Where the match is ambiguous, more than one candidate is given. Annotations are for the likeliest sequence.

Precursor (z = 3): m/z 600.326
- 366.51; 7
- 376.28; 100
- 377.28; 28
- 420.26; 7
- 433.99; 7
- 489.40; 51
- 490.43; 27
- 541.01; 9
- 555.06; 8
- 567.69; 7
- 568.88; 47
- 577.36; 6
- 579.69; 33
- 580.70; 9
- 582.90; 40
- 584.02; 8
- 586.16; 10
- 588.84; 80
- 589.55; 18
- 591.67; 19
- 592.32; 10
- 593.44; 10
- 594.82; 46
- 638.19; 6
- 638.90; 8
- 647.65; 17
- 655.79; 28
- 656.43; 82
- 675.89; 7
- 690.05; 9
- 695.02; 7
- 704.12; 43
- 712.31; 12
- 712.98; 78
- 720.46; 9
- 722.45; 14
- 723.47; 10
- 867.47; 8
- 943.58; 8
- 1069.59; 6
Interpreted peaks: 376.28: y1+ +K[TMT6plex]; 489.40: y2+ +L; 366.51: y4++ +NQ; 722.45: b4+; 433.99: b6++ +GS; 591.67: b9++ +SDN; 655.79: b10++ +Q; 712.31: b11++ +L; 582.90: b9-H2O++; 377.28: y1+ isotope
Call: [TMT6plex]-SYLEGSSDNQLK[TMT6plex]
Match confidence: 90%
Modified residues: a TMT 6/10/11-plex tag on the N-terminus and a TMT 6/10/11-plex tag on K12
Share of listed intensity explained: 32%
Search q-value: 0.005
Species: Homo sapiens
Residues whose order the peaks leave open: S1-E4, G5-S6, S7-D8

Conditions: The sample under study is from Homo sapiens. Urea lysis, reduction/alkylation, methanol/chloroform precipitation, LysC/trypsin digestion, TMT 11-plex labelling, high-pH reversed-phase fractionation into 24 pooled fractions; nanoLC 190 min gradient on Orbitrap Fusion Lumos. Experimental condition: run type: fraction series; strain: Jurkat; material: cells; health: T-cell acute lymphoblastic leukemia cell line; time: 4 hours; tmt channels: vehicle (DMSO) x3, ALV1 1 µM, ALV2 1 µM; fraction: 23. enzyme=trypsin. Data were collected with CID fragmentation on Orbitrap Fusion Lumos. Fragment tolerance: 0.5 m/z.